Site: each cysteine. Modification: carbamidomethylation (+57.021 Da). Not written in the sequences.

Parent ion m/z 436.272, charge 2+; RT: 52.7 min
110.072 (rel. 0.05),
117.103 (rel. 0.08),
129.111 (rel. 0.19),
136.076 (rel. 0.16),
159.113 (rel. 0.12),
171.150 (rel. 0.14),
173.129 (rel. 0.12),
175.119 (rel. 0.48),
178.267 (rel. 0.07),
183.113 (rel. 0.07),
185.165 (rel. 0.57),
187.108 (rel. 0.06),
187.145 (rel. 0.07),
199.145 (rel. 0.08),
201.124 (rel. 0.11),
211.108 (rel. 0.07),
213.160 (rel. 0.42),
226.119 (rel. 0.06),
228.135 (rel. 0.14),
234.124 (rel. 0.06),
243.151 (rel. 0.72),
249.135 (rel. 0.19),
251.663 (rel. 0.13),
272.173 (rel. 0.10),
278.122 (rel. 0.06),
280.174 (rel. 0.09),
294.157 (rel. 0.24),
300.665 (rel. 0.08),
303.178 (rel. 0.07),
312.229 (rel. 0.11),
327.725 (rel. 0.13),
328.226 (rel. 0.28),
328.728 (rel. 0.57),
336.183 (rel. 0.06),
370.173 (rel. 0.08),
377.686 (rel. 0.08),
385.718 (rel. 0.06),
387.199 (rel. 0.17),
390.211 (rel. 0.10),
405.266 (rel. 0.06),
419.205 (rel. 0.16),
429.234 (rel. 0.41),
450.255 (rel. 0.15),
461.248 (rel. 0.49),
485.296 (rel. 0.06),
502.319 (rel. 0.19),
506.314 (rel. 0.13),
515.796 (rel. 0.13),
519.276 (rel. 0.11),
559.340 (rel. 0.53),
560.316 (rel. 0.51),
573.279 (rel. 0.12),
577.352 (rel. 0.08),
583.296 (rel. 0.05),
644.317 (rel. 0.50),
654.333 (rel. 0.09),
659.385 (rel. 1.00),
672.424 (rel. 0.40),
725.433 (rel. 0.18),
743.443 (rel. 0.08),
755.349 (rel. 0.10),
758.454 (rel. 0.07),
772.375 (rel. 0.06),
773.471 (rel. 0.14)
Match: LVVVASGAR (prob. 99%)
PTMs: none | Chemical formula: C38H70N12O11 | Calculated mass: 870.5287 Da | Intensity explained: 31% | Cleavages seen: 7 of 8 | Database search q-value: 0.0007 | Protein: 3-methylmercaptopropionyl-CoA ligase (matB, Q2KBQ4) | Order not fixed by the main ion series: G7-A8
Marked peaks:
- y1, 175.119
- y3, 303.178
- y4, 390.211
- y5, 461.248
- y6, 560.316
- y7, 659.385
- y8, 758.454
- b2, 213.160
- b3, 312.229
- a2, 185.165

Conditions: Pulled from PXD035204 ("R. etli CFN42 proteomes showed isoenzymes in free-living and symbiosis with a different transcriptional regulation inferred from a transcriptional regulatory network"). Sampled organism(s): Rhizobium etli CFN 42. The sample: strain: CFN42; material: free-living cells; setting: free-living culture; time: 6 h growth; medium: minimal medium with ammonium chloride and succinate. Enzyme: trypsin. Instrument: LTQ, HCD.